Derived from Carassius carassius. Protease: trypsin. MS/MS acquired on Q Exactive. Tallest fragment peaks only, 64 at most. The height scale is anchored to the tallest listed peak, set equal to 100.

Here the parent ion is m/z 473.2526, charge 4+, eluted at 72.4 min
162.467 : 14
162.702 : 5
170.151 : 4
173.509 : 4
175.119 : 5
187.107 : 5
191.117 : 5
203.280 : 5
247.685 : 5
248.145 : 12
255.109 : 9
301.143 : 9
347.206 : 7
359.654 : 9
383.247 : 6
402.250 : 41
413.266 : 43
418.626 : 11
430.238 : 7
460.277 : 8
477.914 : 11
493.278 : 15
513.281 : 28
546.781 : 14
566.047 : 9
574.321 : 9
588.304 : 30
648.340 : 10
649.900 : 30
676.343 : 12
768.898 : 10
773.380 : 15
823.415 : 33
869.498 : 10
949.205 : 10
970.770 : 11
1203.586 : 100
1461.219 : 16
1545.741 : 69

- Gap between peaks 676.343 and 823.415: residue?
  Between the peaks lies a gap of 147.072, matching phenylalanine (F), for which the residue mass is 147.068.

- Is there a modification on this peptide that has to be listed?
  None to report.

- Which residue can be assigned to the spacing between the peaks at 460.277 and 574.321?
  The interval measures 114.044 and matches asparagine (N), residue mass 114.043.

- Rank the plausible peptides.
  {"DRLQYFKDHINDVVK": "very strong, 99%"}

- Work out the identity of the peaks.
  b(2)-NH3 255.109
y(4) 460.277
b(4) 513.281
y(5) 574.321
b(5) 676.343
b(12)++ 773.380
b(6) 823.415
b(9) 1203.586
b(12) 1545.741

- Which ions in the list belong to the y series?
  y4 and y5.

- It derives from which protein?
  Ras GTPase-activating-like protein IQGAP1 (LOC113106269, A0A6P6PQF4, Carassius auratus), residues 826 to 840 (not unique: other genes encoding it, 1).

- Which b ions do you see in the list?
  b4, b5, b6, b9 and b12.